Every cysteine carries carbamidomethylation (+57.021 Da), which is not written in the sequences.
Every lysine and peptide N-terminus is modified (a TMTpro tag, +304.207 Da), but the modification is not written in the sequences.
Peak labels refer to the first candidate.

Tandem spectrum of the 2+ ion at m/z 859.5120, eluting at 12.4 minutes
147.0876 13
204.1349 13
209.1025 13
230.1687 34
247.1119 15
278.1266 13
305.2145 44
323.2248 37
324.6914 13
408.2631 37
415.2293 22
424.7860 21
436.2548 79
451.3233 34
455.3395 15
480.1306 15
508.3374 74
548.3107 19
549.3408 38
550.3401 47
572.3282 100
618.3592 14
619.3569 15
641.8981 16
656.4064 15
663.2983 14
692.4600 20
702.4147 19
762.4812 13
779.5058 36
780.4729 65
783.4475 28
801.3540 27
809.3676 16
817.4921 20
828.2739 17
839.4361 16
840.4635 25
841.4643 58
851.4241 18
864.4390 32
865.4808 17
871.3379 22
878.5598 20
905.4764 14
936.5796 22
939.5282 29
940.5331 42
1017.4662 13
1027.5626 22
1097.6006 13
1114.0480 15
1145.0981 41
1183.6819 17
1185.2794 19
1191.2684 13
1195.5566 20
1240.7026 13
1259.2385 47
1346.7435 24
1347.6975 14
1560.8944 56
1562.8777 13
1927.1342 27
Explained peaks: {"305.2145": "whole tag", "408.2631": "a1+", "436.2548": "b1+", "451.3233": "y1+", "508.3374": "y2+", "549.3408": "b2+", "618.3592": "b3-H2O+", "641.8981": "y10++", "692.4600": "y4+", "762.4812": "y5-NH3+", "779.5058": "y5+", "783.4475": "b4+", "840.4635": "b5+", "878.5598": "y6+", "939.5282": "b6+", "1097.6006": "b8+"}
Top candidate: MLSFGVSALGK
Probability correct: 0.99
Precursor error: +0.1 ppm
Matched intensity: 30%
Backbone bonds with an ion: 9 of 10
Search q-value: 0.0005
Source protein: Protein AHNAK2 (AHNAK2, Q8IVF2)
Protein positions: 2325-2335
Organism: Homo sapiens

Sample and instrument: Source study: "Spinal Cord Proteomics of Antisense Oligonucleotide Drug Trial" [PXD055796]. The sample originates from Homo sapiens. The peptides come from proteins digested with trypsin. The instrument in this experiment was Orbitrap Astral; ions were fragmented by HCD.